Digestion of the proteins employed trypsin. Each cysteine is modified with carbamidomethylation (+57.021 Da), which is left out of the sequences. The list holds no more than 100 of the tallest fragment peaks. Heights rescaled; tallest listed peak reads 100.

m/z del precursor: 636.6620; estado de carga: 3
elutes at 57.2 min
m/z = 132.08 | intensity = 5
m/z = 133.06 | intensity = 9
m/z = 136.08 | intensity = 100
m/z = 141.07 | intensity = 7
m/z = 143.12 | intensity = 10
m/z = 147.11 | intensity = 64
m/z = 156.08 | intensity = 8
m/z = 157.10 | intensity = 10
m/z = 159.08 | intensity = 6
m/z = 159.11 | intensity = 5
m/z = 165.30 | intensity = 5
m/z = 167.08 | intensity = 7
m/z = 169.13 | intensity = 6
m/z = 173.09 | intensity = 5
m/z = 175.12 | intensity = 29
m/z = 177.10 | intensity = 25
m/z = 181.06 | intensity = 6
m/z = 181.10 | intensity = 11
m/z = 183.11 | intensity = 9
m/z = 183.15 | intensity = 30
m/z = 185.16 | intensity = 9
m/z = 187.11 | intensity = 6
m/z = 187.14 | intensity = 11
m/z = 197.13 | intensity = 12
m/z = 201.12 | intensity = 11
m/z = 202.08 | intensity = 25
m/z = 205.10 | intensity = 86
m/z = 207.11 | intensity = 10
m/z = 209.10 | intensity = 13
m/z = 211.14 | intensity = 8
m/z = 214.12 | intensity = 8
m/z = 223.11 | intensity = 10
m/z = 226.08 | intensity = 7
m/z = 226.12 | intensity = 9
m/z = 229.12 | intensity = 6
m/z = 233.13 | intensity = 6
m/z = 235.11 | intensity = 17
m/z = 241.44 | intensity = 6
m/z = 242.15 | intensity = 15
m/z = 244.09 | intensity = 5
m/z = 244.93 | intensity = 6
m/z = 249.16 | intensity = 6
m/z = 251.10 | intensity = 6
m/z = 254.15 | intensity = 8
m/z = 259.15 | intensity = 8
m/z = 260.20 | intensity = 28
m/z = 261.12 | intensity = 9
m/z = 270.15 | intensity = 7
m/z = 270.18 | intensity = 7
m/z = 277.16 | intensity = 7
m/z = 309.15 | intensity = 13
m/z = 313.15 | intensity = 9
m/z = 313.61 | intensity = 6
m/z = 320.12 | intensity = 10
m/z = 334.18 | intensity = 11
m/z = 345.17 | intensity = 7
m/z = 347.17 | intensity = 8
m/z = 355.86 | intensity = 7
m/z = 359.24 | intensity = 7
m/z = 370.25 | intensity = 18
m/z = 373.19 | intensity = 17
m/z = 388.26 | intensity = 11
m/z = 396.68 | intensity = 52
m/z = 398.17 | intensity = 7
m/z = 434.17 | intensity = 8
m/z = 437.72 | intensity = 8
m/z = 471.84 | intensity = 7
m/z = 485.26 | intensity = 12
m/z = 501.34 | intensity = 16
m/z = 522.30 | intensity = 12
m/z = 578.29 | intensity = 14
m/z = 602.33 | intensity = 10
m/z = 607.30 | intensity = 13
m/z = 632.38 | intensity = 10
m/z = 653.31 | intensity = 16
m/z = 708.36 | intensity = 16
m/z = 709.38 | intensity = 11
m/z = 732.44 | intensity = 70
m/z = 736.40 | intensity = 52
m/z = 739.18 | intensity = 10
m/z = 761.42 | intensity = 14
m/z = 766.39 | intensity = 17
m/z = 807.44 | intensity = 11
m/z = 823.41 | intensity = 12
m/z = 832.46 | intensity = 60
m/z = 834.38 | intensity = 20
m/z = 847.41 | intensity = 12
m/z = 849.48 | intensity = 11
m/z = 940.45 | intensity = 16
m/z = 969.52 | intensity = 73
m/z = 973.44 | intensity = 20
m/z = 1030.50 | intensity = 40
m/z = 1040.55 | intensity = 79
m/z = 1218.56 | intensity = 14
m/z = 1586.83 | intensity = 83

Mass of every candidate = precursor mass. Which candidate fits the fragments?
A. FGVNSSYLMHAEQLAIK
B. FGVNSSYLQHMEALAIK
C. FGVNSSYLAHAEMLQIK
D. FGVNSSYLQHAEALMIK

FGVNSSYLAHAEMLQIK, listed as C. Matched b and y ion counts: 4 for A, 4 for B, 11 for C and 4 for D.

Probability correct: 99%
Peak assignments: y1 147.11, y2 260.20, y3 388.26, y4 501.34, y5 632.38, y6 761.42, y7 832.46, y8 969.52, y8 2+ 485.26, y9 1040.55, b2 205.10, y3-H2O 370.25, a2 177.10, internal MLQ 373.19, Imm-Y 136.08
Apparently also in the isolation window: YAVVGGITSSNEPLYIAR/3 at m/z 637.34, with y1 175.12, b2 235.11, b3 334.18, y3 359.24, y4 522.30, y6 732.44